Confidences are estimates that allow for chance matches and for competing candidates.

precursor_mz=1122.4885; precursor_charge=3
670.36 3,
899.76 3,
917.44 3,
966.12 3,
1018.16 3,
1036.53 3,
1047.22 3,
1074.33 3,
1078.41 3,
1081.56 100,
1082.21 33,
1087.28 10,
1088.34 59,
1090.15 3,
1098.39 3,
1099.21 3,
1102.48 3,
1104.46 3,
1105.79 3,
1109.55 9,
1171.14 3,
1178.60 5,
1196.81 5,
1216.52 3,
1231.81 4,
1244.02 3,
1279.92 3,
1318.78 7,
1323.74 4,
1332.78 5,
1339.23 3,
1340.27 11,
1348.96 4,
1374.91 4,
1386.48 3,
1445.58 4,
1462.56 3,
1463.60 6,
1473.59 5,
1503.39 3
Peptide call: AALEN[+0.9840]GLPC[+57.0215]FAEC[+57.0215]GGLMYLTESMEMLDGER (0.45); something unlisted (0.55)
Observed mass: 3364.444 Da
Identified fragments: 670.36: b7 | 1323.74: b24++ | 1445.58: b26++ | 1473.59: b14-H2O | 1503.39: b27++

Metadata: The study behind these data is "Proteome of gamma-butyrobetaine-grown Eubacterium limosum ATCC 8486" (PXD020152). The biological material was derived from Eubacterium limosum. Sample details: strain: ATCC 8486; genome: CP019962.1; material: cells; treatment: gamma-butyrobetaine as growth substrate; dose: 50 mM; medium: defined anaerobic low salt medium. Enzyme: trypsin. The instrument used was Orbitrap Fusion. Fragment tolerance: 0.5 m/z.